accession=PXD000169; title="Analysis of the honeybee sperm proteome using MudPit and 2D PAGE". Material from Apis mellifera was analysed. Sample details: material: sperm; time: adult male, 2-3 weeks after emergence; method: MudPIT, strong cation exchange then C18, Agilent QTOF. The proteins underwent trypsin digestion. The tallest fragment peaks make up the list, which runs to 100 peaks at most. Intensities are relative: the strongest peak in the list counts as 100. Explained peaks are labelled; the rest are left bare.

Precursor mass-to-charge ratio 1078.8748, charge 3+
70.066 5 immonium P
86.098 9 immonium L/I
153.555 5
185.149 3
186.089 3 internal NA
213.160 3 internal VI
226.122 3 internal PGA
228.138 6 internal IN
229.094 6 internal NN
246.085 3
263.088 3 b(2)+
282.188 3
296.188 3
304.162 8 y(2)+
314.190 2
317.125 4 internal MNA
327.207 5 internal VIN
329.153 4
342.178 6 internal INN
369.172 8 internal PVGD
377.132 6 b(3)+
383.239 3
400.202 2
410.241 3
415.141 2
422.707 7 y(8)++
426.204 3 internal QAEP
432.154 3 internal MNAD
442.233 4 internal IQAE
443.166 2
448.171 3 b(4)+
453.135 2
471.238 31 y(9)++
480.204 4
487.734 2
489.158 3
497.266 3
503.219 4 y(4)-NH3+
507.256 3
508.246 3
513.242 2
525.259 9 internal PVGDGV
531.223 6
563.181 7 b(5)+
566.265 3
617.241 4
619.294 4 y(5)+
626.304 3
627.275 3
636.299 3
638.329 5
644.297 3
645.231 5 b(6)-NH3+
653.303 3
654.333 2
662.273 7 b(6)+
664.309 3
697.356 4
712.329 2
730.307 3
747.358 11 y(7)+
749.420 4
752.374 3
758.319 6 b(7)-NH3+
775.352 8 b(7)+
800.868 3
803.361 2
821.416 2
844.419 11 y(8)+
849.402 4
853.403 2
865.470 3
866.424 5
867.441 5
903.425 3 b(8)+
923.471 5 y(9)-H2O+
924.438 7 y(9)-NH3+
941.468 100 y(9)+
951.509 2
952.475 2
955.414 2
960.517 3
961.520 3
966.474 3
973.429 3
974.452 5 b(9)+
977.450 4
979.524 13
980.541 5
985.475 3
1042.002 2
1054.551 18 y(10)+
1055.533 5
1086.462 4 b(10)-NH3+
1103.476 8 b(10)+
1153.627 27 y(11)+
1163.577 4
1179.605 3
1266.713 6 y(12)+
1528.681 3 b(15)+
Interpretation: MMNADVIQAEPVGDGVINNIVIPPGAVSEER
Estimated confidence: firm
Molecular formula: C138H228N38O47S2
Error: -1.1 ppm
Share of listed intensity explained: 66%
Cleavages seen: 18 of 30
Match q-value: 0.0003
Protein: Protein app1-like (LOC113219250, A0A7M7MU02)
Taxon: Apis mellifera
Measured neutral mass: 3233.603 Da